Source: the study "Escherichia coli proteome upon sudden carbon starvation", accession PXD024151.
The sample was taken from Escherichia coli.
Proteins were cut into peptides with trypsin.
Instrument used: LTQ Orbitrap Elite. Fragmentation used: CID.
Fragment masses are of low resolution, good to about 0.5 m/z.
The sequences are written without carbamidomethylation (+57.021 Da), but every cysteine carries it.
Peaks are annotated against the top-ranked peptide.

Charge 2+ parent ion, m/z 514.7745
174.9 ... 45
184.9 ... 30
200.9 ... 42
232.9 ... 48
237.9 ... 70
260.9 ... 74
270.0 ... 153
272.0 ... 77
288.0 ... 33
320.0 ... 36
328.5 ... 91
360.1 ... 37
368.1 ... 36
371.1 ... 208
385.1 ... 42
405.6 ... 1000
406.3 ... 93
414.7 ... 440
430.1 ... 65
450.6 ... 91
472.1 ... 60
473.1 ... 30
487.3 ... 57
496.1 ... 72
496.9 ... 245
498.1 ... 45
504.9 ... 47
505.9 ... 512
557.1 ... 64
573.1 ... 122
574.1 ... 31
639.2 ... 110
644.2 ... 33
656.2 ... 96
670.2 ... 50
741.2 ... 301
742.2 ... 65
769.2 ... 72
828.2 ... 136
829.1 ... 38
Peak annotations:
y1+ +R	174.9
y2+ +I	288.0
y4+ +LA	472.1
y5+ +T	573.1
b5+	557.1
b6+ +L	670.2
b7+ +A	741.2
y8-H2O++ or y8-NH3++	450.6
precursor-H2O++	505.9
y5+ isotope	574.1
b7+ isotope	742.2
Ranked matches:
#1 [-17.0265]-QQESTLAIR - probable
Elemental formula: C43H73N13O16
Error: +4.5 ppm
Share of listed intensity explained: 28%
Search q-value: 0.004
Measured neutral mass: 1027.534 Da
Order not fixed by the main ion series: Q1-S4